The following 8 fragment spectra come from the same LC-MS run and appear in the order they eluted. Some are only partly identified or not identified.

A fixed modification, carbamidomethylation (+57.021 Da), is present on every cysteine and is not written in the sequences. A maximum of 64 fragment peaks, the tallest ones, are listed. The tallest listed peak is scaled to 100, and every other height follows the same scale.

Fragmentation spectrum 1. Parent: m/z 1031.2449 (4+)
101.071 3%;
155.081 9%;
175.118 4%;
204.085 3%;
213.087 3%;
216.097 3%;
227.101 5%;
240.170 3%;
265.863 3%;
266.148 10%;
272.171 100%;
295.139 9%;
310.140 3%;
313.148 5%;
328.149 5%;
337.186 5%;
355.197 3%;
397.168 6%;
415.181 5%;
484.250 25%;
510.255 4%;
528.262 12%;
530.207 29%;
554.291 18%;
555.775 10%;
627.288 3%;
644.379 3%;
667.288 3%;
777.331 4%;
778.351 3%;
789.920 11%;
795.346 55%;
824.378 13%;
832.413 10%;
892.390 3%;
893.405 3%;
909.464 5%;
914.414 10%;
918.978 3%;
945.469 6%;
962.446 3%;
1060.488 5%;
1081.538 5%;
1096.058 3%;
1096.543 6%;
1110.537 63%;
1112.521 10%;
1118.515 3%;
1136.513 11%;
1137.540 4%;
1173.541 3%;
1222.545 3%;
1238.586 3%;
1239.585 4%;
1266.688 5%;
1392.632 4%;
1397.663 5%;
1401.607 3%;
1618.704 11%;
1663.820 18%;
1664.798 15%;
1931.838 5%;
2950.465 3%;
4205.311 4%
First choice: SPETDPPAPPALESDNPSQPETSLPGISAQPVSDLDPDPR with an M+1 precursor [85%]; else something else [15%]
Explained peaks:
101.071 3% [imm(Q)];
155.081 9% [int PG];
175.118 4% [y1];
204.085 3% [none];
213.087 3% [int DP];
216.097 3% [int SQ];
227.101 5% [int PE];
240.170 3% [none];
265.863 3% [none];
266.148 10% [int PPA];
272.171 100% [y2];
295.139 9% [int PSQ-H2O];
310.140 3% [int DPP];
313.148 5% [int PSQ];
328.149 5% [int PET];
337.186 5% [int APPA];
355.197 3% [int SLPG];
397.168 6% [b4-H2O];
415.181 5% [b4];
484.250 25% [y4];
510.255 4% [none];
528.262 12% [int PETSL];
530.207 29% [b5];
554.291 18% [int PGISAQ];
555.775 10% [y10++];
627.288 3% [none];
644.379 3% [none];
667.288 3% [none];
777.331 4% [b8-H2O];
778.351 3% [none];
789.920 11% [none];
795.346 55% [b8];
824.378 13% [none];
832.413 10% [y16++];
892.390 3% [b9];
893.405 3% [none];
909.464 5% [none];
914.414 10% [y8];
918.978 3% [none];
945.469 6% [none];
962.446 3% [none];
1060.488 5% [b11];
1081.538 5% [none];
1096.058 3% [none];
1096.543 6% [none];
1110.537 63% [y10];
1112.521 10% [none];
1118.515 3% [none];
1136.513 11% [none];
1137.540 4% [none];
1173.541 3% [none];
1222.545 3% [none];
1238.586 3% [y11];
1239.585 4% [y11 M+1];
1266.688 5% [none];
1392.632 4% [none];
1397.663 5% [none];
1401.607 3% [none];
1618.704 11% [b16];
1663.820 18% [y16];
1664.798 15% [none];
1931.838 5% [none];
2950.465 3% [none];
4205.311 4% [none]

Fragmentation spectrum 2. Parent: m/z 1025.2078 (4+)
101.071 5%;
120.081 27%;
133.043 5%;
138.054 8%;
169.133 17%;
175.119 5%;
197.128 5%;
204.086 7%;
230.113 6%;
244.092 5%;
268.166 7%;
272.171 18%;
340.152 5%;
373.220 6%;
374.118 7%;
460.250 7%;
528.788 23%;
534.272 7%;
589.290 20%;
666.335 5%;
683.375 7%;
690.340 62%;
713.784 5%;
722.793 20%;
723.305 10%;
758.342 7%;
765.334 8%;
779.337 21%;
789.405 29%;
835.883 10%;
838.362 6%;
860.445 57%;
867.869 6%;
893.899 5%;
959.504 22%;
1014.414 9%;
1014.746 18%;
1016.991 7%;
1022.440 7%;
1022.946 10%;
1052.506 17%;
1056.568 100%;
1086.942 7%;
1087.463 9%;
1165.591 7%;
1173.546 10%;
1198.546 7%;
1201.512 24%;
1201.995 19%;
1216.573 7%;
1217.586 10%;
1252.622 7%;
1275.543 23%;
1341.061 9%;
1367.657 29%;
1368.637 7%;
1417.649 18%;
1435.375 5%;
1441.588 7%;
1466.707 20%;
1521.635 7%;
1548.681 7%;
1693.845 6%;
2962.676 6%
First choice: EGDKEEDHAGTFQIIDEEETQFMSNCPVAVTESTPR with an M+1 precursor [70%]; else EGDKEEDHAGTFQIIDEEETQ(+0.98)FMSNCPVAVTESTPR [20%]
The 1 Da shift has two readings: isotope or deamidation.
Explained peaks (top candidate):
101.071 5% [imm(Q)];
120.081 27% [imm(F)];
133.043 5% [imm(C(cam))];
138.054 8% [none];
169.133 17% [int PV-CO];
175.119 5% [y1];
197.128 5% [int PV];
204.086 7% [none];
230.113 6% [int TQ];
244.092 5% [none];
268.166 7% [int PVA];
272.171 18% [y2];
340.152 5% [none];
373.220 6% [y3];
374.118 7% [int EED];
460.250 7% [y4];
528.788 23% [y10++];
534.272 7% [none];
589.290 20% [y5];
666.335 5% [none];
683.375 7% [none];
690.340 62% [y6];
713.784 5% [b13-H2O++];
722.793 20% [b13++];
723.305 10% [none];
758.342 7% [none];
765.334 8% [none];
779.337 21% [b14++];
789.405 29% [y7];
835.883 10% [b15++];
838.362 6% [none];
860.445 57% [y8];
867.869 6% [none];
893.899 5% [none];
959.504 22% [y9];
1014.414 9% [b26+++];
1014.746 18% [b26+++ M+1];
1016.991 7% [none];
1022.440 7% [b18++];
1022.946 10% [b18++ M+1];
1052.506 17% [none];
1056.568 100% [y10];
1086.942 7% [b19++];
1087.463 9% [none];
1165.591 7% [none];
1173.546 10% [none];
1198.546 7% [none];
1201.512 24% [b21++];
1201.995 19% [none];
1216.573 7% [none];
1217.586 10% [none];
1252.622 7% [none];
1275.543 23% [none];
1341.061 9% [none];
1367.657 29% [none];
1368.637 7% [none];
1417.649 18% [y13];
1435.375 5% [none];
1441.588 7% [none];
1466.707 20% [none];
1521.635 7% [none];
1548.681 7% [none];
1693.845 6% [none];
2962.676 6% [none]

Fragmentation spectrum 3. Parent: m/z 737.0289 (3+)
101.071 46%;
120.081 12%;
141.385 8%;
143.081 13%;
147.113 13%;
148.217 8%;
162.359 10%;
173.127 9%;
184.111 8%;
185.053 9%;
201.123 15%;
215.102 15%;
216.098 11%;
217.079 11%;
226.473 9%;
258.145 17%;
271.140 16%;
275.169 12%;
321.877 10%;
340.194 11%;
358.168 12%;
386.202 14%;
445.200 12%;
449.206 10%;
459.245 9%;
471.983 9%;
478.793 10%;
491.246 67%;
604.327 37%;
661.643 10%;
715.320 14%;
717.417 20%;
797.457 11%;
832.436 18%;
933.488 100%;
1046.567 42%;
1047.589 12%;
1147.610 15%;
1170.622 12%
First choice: AAQSLDEMSQTITDLLSEQK with an M+1 precursor [90%]
Explained peaks:
101.071 46% [imm(Q)];
120.081 12% [none];
141.385 8% [none];
143.081 13% [b2];
147.113 13% [y1];
148.217 8% [none];
162.359 10% [none];
173.127 9% [int SL-CO];
184.111 8% [none];
185.053 9% [none];
201.123 15% [int SL];
215.102 15% [none];
216.098 11% [int QS];
217.079 11% [int TD];
226.473 9% [none];
258.145 17% [y2-NH3];
271.140 16% [b3];
275.169 12% [y2];
321.877 10% [none];
340.194 11% [none];
358.168 12% [b4];
386.202 14% [y3-H2O];
445.200 12% [none];
449.206 10% [none];
459.245 9% [none];
471.983 9% [none];
478.793 10% [none];
491.246 67% [y4];
604.327 37% [y5];
661.643 10% [none];
715.320 14% [b7];
717.417 20% [y6];
797.457 11% [none];
832.436 18% [y7];
933.488 100% [y8];
1046.567 42% [y9];
1047.589 12% [none];
1147.610 15% [y10];
1170.622 12% [none]

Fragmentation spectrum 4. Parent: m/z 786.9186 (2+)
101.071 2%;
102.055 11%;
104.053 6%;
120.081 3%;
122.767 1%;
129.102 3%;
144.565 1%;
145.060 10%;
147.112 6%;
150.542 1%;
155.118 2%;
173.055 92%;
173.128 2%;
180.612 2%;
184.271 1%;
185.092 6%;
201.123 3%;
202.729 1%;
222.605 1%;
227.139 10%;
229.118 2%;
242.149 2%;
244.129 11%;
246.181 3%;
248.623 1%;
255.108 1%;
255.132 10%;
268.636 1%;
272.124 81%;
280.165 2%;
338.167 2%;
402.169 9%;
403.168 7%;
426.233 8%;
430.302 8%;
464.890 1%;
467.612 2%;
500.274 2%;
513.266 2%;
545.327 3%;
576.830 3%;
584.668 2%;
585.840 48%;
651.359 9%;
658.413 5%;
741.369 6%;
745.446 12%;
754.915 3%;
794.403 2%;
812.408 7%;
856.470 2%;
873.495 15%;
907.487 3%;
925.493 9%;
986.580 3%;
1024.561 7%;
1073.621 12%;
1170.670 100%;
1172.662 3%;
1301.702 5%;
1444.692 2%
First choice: (+43.01)-EVMPSIQSLDALVK [99%]
Explained peaks:
101.071 2% [imm(Q)];
102.055 11% [imm(E)];
104.053 6% [imm(M)];
120.081 3% [none];
122.767 1% [none];
129.102 3% [y1-H2O];
144.565 1% [none];
145.060 10% [a1];
147.112 6% [y1];
150.542 1% [none];
155.118 2% [none];
173.055 92% [b1];
173.128 2% [int SI-CO];
180.612 2% [none];
184.271 1% [none];
185.092 6% [int PS];
201.123 3% [int SI];
202.729 1% [none];
222.605 1% [none];
227.139 10% [none];
229.118 2% [int LD];
242.149 2% [int IQ];
244.129 11% [a2];
246.181 3% [y2];
248.623 1% [none];
255.108 1% [none];
255.132 10% [none];
268.636 1% [none];
272.124 81% [b2];
280.165 2% [none];
338.167 2% [none];
402.169 9% [none];
403.168 7% [b3];
426.233 8% [int PSIQ];
430.302 8% [y4];
464.890 1% [none];
467.612 2% [none];
500.274 2% [none];
513.266 2% [int PSIQS];
545.327 3% [y5];
576.830 3% [y11-H2O++];
584.668 2% [none];
585.840 48% [y11++];
651.359 9% [y12++];
658.413 5% [y6];
741.369 6% [none];
745.446 12% [y7];
754.915 3% [none];
794.403 2% [none];
812.408 7% [none];
856.470 2% [y8-NH3];
873.495 15% [y8];
907.487 3% [none];
925.493 9% [none];
986.580 3% [y9];
1024.561 7% [none];
1073.621 12% [y10];
1170.670 100% [y11];
1172.662 3% [none];
1301.702 5% [y12];
1444.692 2% [none]

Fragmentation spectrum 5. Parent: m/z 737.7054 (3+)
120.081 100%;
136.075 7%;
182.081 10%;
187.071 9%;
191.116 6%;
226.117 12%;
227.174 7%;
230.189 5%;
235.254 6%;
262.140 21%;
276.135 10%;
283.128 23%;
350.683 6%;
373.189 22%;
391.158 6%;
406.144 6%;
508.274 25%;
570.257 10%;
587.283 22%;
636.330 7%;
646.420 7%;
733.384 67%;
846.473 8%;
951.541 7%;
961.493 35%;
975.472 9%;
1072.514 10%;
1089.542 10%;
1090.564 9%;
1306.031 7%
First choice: QLDFTIGEAFQDLPQFVDK [90%]
Explained peaks:
120.081 100% [imm(F)];
136.075 7% [none];
182.081 10% [none];
187.071 9% [int GE];
191.116 6% [none];
226.117 12% [int PQ];
227.174 7% [none];
230.189 5% [none];
235.254 6% [none];
262.140 21% [y2];
276.135 10% [int FQ];
283.128 23% [none];
350.683 6% [none];
373.189 22% [none];
391.158 6% [int FQD];
406.144 6% [none];
508.274 25% [y4];
570.257 10% [none];
587.283 22% [b5-H2O];
636.330 7% [y5];
646.420 7% [none];
733.384 67% [y6];
846.473 8% [y7];
951.541 7% [none];
961.493 35% [y8];
975.472 9% [b9];
1072.514 10% [y9-NH3];
1089.542 10% [y9];
1090.564 9% [none];
1306.031 7% [none]

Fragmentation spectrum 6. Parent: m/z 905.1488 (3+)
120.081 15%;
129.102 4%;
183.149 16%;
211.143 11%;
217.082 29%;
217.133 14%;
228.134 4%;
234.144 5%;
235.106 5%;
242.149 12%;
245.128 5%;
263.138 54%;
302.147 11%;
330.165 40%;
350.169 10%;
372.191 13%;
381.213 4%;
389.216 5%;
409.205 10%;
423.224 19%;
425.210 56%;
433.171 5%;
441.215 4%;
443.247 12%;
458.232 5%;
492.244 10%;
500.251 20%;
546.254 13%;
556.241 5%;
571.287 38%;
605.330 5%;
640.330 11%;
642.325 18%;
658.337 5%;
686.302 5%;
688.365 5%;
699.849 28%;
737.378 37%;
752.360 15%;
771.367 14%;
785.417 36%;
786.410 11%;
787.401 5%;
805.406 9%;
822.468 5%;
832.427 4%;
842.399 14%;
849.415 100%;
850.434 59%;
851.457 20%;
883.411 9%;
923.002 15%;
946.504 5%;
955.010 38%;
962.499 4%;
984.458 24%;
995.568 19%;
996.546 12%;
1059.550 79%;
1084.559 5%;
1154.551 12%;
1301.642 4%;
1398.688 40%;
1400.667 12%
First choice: SEIIQSFPPLDSLNLPLPPVDFM(+15.99)K [90%]
Explained peaks:
120.081 15% [imm(F)];
129.102 4% [y1-H2O];
183.149 16% [none];
211.143 11% [none];
217.082 29% [b2];
217.133 14% [none];
228.134 4% [none];
234.144 5% [none];
235.106 5% [none];
242.149 12% [none];
245.128 5% [none];
263.138 54% [none];
302.147 11% [none];
330.165 40% [b3];
350.169 10% [none];
372.191 13% [none];
381.213 4% [none];
389.216 5% [none];
409.205 10% [int PPVD];
423.224 19% [int PPLD];
425.210 56% [y7++];
433.171 5% [none];
441.215 4% [y3];
443.247 12% [b4];
458.232 5% [none];
492.244 10% [y4-CH4SO];
500.251 20% [none];
546.254 13% [none];
556.241 5% [y4];
571.287 38% [none];
605.330 5% [none];
640.330 11% [b6-H2O];
642.325 18% [none];
658.337 5% [b6];
686.302 5% [none];
688.365 5% [y6-CH4SO];
699.849 28% [none];
737.378 37% [none];
752.360 15% [y6];
771.367 14% [none];
785.417 36% [y7-CH4SO];
786.410 11% [none];
787.401 5% [b7-H2O];
805.406 9% [b7];
822.468 5% [none];
832.427 4% [none];
842.399 14% [none];
849.415 100% [y7];
850.434 59% [none];
851.457 20% [none];
883.411 9% [none];
923.002 15% [y17-CH4SO++];
946.504 5% [none];
955.010 38% [y17++];
962.499 4% [y8];
984.458 24% [none];
995.568 19% [none];
996.546 12% [none];
1059.550 79% [y9];
1084.559 5% [none];
1154.551 12% [none];
1301.642 4% [none];
1398.688 40% [none];
1400.667 12% [none]

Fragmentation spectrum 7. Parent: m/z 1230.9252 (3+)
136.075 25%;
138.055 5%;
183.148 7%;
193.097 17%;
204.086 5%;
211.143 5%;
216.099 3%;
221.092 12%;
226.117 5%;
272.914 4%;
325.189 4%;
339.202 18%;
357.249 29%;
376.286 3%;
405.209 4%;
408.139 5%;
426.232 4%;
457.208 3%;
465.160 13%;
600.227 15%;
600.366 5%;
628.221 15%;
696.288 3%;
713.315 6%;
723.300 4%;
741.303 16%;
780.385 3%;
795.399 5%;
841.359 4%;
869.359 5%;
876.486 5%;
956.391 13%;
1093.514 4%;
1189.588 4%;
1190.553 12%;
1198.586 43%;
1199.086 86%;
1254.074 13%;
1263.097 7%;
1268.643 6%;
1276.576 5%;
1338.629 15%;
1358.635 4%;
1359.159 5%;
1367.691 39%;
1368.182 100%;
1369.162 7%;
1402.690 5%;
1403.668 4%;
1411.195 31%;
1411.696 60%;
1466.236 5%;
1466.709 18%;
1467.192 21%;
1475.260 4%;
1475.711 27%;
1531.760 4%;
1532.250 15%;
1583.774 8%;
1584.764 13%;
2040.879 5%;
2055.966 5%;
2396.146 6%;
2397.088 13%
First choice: GYEDYLQSPLQPLMDNLESQTYEVFEKDPIK with an M+1 precursor [65%]; else GYEDYLQSPLQ(+0.98)PLMDNLESQTYEVFEKDPIK [10%]; else GYEDYLQSPLQPLMDNLESQ(+0.98)TYEVFEKDPIK [5%]; else GYEDYLQSPLQPLMDN(+0.98)LESQTYEVFEKDPIK [5%]
Explained peaks (top candidate):
136.075 25% [imm(Y)];
138.055 5% [none];
183.148 7% [none];
193.097 17% [a2];
204.086 5% [none];
211.143 5% [none];
216.099 3% [none];
221.092 12% [b2];
226.117 5% [none];
272.914 4% [none];
325.189 4% [none];
339.202 18% [int PLQ];
357.249 29% [y3];
376.286 3% [none];
405.209 4% [int YLQ];
408.139 5% [int YED];
426.232 4% [int LQSP];
457.208 3% [int PLMD];
465.160 13% [b4];
600.227 15% [a5];
600.366 5% [y5];
628.221 15% [b5];
696.288 3% [none];
713.315 6% [a6];
723.300 4% [b6-H2O];
741.303 16% [b6];
780.385 3% [none];
795.399 5% [none];
841.359 4% [none];
869.359 5% [b7];
876.486 5% [y7];
956.391 13% [b8];
1093.514 4% [y18++];
1189.588 4% [y20-H2O++];
1190.553 12% [none];
1198.586 43% [y20++];
1199.086 86% [y20++ M+1];
1254.074 13% [y21-NH3++];
1263.097 7% [none];
1268.643 6% [none];
1276.576 5% [b11-H2O];
1338.629 15% [none];
1358.635 4% [none];
1359.159 5% [y23-NH3++];
1367.691 39% [y23++];
1368.182 100% [y23++ M+1];
1369.162 7% [none];
1402.690 5% [y24-NH3++];
1403.668 4% [none];
1411.195 31% [y24++];
1411.696 60% [y24++ M+1];
1466.236 5% [y25-H2O++];
1466.709 18% [y25-NH3++];
1467.192 21% [none];
1475.260 4% [none];
1475.711 27% [none];
1531.760 4% [y26++];
1532.250 15% [y26++ M+1];
1583.774 8% [y13];
1584.764 13% [y13 M+1];
2040.879 5% [none];
2055.966 5% [none];
2396.146 6% [y20];
2397.088 13% [none]

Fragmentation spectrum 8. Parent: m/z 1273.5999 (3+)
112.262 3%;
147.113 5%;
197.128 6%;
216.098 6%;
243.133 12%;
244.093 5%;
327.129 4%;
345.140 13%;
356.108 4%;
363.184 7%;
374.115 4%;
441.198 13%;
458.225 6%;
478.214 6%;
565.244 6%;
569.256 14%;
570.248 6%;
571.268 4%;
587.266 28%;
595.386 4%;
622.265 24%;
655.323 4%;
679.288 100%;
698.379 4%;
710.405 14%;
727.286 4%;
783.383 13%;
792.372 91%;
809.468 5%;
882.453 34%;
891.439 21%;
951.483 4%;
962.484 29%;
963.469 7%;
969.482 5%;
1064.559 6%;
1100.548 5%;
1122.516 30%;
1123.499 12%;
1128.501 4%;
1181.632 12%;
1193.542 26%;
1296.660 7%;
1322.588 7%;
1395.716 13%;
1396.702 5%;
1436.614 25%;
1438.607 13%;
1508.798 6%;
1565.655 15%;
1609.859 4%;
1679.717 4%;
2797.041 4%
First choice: QSELEPVVSLVDVLEEDEELENEACAVLGGSDSEK with an M+1 precursor [90%]
Explained peaks:
112.262 3% [none];
147.113 5% [y1];
197.128 6% [int PV];
216.098 6% [b2];
243.133 12% [int EL];
244.093 5% [int EN];
327.129 4% [b3-H2O];
345.140 13% [b3];
356.108 4% [int EED-H2O];
363.184 7% [y3];
374.115 4% [int EED];
441.198 13% [b4-NH3];
458.225 6% [b4];
478.214 6% [y4];
565.244 6% [y5];
569.256 14% [b5-H2O];
570.248 6% [b5-NH3];
571.268 4% [none];
587.266 28% [b5];
595.386 4% [none];
622.265 24% [y6];
655.323 4% [none];
679.288 100% [y7];
698.379 4% [none];
710.405 14% [none];
727.286 4% [none];
783.383 13% [b7];
792.372 91% [y8];
809.468 5% [none];
882.453 34% [b8];
891.439 21% [y9];
951.483 4% [b9-H2O];
962.484 29% [y10];
963.469 7% [none];
969.482 5% [b9];
1064.559 6% [b10-H2O];
1100.548 5% [none];
1122.516 30% [y11];
1123.499 12% [none];
1128.501 4% [none];
1181.632 12% [b11];
1193.542 26% [y12];
1296.660 7% [b12];
1322.588 7% [y13];
1395.716 13% [b13];
1396.702 5% [none];
1436.614 25% [y14];
1438.607 13% [none];
1508.798 6% [b14];
1565.655 15% [y15];
1609.859 4% [none];
1679.717 4% [none];
2797.041 4% [none]

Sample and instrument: organism=Homo sapiens. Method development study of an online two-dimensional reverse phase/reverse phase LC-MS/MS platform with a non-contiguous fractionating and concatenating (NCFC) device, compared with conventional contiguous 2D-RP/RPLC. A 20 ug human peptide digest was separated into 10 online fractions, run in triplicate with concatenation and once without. Experimental condition: fraction: 01. Protease: trypsin. The experiment used HCD for fragmentation.